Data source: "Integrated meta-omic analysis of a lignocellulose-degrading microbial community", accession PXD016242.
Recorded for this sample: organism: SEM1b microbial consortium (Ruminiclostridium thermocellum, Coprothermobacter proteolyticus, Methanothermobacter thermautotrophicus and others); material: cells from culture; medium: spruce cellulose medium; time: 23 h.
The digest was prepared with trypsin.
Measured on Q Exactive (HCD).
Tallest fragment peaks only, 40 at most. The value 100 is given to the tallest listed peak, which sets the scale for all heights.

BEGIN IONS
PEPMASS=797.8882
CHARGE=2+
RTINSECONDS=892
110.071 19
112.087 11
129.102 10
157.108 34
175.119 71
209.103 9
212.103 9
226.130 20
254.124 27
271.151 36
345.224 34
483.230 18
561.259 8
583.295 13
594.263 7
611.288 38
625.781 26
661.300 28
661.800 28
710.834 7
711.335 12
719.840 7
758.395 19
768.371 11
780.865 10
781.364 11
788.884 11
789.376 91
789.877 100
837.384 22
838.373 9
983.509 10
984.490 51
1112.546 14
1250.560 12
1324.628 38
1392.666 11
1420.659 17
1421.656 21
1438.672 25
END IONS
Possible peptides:
#1 RNPNEPEFHQ(+0.98)AVR (prob. 0.99)
Mods: deamidation on Q10
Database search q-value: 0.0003
Peak annotations:
110.071: Imm-H
112.087: Imm-R-NH3
157.108: y1-H2O
175.119: y1
212.103: int NP
254.124: b2-NH3
271.151: b2
345.224: y3
561.259: b9 2+
583.295: a5
594.263: b5-NH3
611.288: b5
625.781: b10 2+
661.300: b11 2+
661.800: b11 2+ isotope
710.834: b12 2+
719.840: y12 2+
758.395: y6
788.884: precursor-H2O 2+
789.376: precursor-NH3 2+
789.877: precursor-NH3 2+ isotope
837.384: b7
984.490: y8
1250.560: b10
1324.628: y11
1392.666: a12
1420.659: b12
1421.656: y12-NH3
1438.672: y12